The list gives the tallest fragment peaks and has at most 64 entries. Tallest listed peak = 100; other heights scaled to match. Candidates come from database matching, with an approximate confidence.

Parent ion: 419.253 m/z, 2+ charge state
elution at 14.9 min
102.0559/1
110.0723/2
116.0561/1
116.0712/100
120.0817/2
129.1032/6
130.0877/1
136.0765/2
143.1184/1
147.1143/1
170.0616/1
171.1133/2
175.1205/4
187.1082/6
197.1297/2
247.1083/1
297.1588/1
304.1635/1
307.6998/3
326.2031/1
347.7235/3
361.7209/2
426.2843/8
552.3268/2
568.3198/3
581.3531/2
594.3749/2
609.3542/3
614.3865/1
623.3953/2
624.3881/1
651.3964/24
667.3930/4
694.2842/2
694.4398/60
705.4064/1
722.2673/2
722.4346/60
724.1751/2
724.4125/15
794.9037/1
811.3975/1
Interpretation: LGVRPAGAP - almost certain
Modifications: none
Monoisotopic mass: 836.4868 Da
Bonds covered: 7 of 8
Protein match: Arylesterase (C3Y92_15190, A0A4V0YRE6)
Fragment annotation:
116.0712: y1
143.1184: a2
171.1133: b2
187.1082: y2
297.1588: y4-H2O
326.2031: b7++
361.7209: b8++
426.2843: b4
568.3198: y6
594.3749: b6
651.3964: b7
667.3930: y7
694.4398: a8
705.4064: b8-NH3
722.4346: b8
724.4125: y8

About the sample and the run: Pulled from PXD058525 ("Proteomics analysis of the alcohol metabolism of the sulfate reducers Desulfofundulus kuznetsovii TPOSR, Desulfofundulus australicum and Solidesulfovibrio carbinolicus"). Conditions of this sample: material: cells; genotype: wild type; treatment: electron donor: methanol; dose: 20 mM; medium: sulfate basal medium with cobalt and vitamin B12; time: mid-exponential phase. For digestion, trypsin was used. MS/MS on Orbitrap Exploris 480, fragmentation by HCD.